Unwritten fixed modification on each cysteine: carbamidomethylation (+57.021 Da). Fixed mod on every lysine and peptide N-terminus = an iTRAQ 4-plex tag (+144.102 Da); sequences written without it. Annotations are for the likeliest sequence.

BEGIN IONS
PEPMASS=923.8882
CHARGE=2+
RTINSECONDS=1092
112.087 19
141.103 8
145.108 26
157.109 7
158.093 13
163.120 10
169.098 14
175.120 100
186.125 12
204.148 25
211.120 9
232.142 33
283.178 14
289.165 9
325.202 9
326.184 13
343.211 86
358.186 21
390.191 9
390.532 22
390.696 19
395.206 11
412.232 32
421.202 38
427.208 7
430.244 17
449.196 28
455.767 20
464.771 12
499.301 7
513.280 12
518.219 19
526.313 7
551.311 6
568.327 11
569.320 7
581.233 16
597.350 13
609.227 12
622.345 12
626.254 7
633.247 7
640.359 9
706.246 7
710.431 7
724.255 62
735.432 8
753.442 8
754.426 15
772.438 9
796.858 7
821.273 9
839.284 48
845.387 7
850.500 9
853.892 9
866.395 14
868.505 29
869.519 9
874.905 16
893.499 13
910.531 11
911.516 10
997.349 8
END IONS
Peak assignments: Imm-R-17 112.09, int(PA-28) 141.10, intact tag 145.11, y1-18 157.11, y1-17 158.09, int(PA) 169.10, y1 175.12, a1 204.15, b1 232.14, b2 289.17, y3-18 325.20, y3-17 326.18, y3 343.21, y4-18 412.23, a3 421.20, y4 430.24, b3 449.20, y9-98^2 455.77, y10-98^2 513.28, y5-17 569.32, a4 581.23, b4 609.23, y6-17 640.36, b5-18 706.25, b5 724.26, y7-17 753.44, b6-18 821.27, b6 839.28, parent-98^2 874.91, y9-98 910.53
Suggested sequence: SGCCDDS[Phospho]ALARSPAR - probable, 95% / SGCCDDSALARS[Phospho]PAR - unlikely, 5%
Same sequence; the site is what is uncertain.
Formula: C65[13C]3H116N24[15N]O29PS2
Precursor error: -0.1 ppm
Bonds covered: 9 of 14
Species: Homo sapiens
Measured neutral mass: 1845.762 Da

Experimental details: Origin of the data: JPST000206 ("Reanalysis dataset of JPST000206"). Taxonomy: Homo sapiens. The sample: strain: HCT116; material: cells; extract: IMAC phosphopeptide enrichment; itraq mix: metastatic clone (116, 117) and non-metastatic parent clone (114, 115). Digestion protease: trypsin. Note that the instrument was LTQ Orbitrap Velos.